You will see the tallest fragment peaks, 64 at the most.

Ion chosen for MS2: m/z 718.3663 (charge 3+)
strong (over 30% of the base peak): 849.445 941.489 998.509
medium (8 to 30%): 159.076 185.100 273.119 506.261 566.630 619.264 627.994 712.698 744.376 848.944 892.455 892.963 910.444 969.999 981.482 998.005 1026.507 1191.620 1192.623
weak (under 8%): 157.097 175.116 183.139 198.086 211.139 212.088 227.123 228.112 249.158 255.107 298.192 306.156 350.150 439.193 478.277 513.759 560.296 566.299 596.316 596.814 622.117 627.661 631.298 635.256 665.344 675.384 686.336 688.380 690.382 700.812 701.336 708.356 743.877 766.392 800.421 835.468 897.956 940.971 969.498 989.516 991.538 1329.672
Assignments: 159.076 [b2], 175.116 [y1], 198.086 [b3-H2O], 255.107 [b4-H2O], 273.119 [b4], 306.156 [y2], 439.193 [b6-H2O], 596.316 [y11^2], 596.814 [y11^2 13C], 708.356 [y13^2], 712.698 [precursor-NH3^3], 743.877 [y14^2], 744.376 [y14^2 13C], 766.392 [y6], 800.421 [y15^2], 848.944 [y16^2], 892.455 [y17^2], 892.963 [y17^2 13C], 910.444 [y8], 969.498 [y19^2], 969.999 [y19^2 13C], 981.482 [y9], 998.005 [y20^2], 1191.620 [y11], 1192.623 [y11 13C]
Suggested sequence: GTGGPSPIASHPLAGSFLAEMR, high
Modifications: none
Elemental formula: C94H149N27O29S
Monoisotopic mass: 2152.0735 Da
Precursor mass error: +1.6 ppm
Neutral mass: 2152.077 Da
Order not fixed by the main ion series: G1-T2, S10-H11, P12-L13, G15-S16, F17-E20

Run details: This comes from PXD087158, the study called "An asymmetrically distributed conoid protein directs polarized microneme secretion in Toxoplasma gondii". The sample derives from Toxoplasma gondii ME49. Biotinylated proteins enriched on streptavidin magnetic beads, separated by SDS-PAGE, in-gel reduced, alkylated and trypsin-digested; peptides analysed by LC-MS/MS on Orbitrap Astral and Orbitrap Eclipse. Sample conditions: extract: streptavidin enrichment of biotinylated proteins, in-gel tryptic digest. The peptides result from digestion with trypsin.